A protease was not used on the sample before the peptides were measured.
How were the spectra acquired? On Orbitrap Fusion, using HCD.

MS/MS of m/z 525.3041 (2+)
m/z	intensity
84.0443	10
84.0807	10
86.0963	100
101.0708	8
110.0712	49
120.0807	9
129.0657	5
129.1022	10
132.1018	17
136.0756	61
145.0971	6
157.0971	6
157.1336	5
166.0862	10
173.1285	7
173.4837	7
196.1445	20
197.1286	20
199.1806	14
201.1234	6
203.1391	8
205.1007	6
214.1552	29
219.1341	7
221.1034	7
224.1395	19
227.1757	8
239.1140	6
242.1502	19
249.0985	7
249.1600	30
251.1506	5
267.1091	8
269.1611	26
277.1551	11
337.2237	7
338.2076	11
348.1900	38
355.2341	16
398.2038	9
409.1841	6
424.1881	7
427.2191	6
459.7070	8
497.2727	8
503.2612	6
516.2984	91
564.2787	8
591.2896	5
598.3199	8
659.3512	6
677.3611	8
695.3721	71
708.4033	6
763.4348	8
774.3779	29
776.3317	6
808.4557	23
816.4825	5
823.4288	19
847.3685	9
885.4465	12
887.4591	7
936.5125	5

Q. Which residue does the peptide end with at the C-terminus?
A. Leucine or isoleucine, written L/I.

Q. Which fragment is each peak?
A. 132.1018 -> y1, 269.1611 -> y2, 398.2038 -> y3, 497.2727 -> y4, 598.3199 -> y5, 695.3721 -> y6, 348.1900 -> y6^2, 808.4557 -> y7, 242.1502 -> b2, 355.2341 -> b3, 251.1506 -> y2-H2O, 677.3611 -> y6-H2O, 224.1395 -> b2-H2O, 337.2237 -> b3-H2O, 338.2076 -> b3-NH3, 763.4348 -> b7-H2O, 101.0708 -> a1, 214.1552 -> a2, 516.2984 -> parent-H2O^2, 173.1285 -> internal TV-CO, 199.1806 -> internal LL-CO, 201.1234 -> internal TV, 227.1757 -> internal LL, 239.1140 -> internal EH-CO, 249.0985 -> internal EH-H2O, 267.1091 -> internal EH, 427.2191 -> internal PTVE, 564.2787 -> internal PTVEH, 84.0443 -> immonium E-H2O, 86.0963 -> immonium L/I, 110.0712 -> immonium H

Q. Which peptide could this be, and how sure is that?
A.
1) QLLPTVEHL (confidence 0.99)
Likely also present: YLDGVHTVF [z=2] - 166.0862 -> y1, 277.1551 -> b2, 503.2612 -> y4, 659.3512 -> y6, 774.3779 -> y7, 885.4465 -> b8, 887.4591 -> y8